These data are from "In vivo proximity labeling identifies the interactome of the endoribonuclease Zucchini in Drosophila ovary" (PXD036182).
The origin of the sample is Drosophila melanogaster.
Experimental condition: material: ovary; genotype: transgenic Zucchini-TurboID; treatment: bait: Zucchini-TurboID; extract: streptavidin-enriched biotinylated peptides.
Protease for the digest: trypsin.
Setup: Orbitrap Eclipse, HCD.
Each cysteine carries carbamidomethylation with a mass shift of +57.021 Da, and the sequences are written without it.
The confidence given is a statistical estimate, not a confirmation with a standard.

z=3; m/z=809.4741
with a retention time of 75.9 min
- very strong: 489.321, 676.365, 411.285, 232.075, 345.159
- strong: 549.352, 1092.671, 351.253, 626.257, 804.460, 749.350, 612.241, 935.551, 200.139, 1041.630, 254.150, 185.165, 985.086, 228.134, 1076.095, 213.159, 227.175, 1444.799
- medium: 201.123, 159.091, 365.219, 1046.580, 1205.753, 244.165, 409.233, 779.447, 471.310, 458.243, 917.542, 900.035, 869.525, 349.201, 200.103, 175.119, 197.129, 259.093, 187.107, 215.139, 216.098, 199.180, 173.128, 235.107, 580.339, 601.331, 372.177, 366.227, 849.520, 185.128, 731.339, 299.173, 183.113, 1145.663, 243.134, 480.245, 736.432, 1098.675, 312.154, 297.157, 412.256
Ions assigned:
y(6) 676.365
b(2) 232.075
b(3) 345.159
y(7) 804.460
y(17)(2+) 935.551
y(2)-H2O 200.139
y(19)(2+) 1041.630
y(18)(2+) 985.086
y(13) 1444.799
y(2)-NH3 201.123
y(3) 365.219
y(9) 1046.580
y(14)(2+) 779.447
b(4) 458.243
y(8) 917.542
y(16)(2+) 900.035
b(8) 869.525
y(10)(2+) 580.339
y(3)(2+) 183.113
y(4) 480.245
internal-PVD 312.154
Candidates, best first:
1. ACILVAKLIGLDLELKPVDFAK	near certain
Chemical formula: C113H192N26O30S; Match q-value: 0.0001; Protein match: Glutathione S transferase E13, isoform A (GstE13, Q7JVI6); Position in protein: 17-38; Protein's organism: Drosophila melanogaster; Precursor neutral mass: 2425.400 Da; Order taken from the database: A1-C2, K7-L8, G10-D12, P17-V18, F20-K22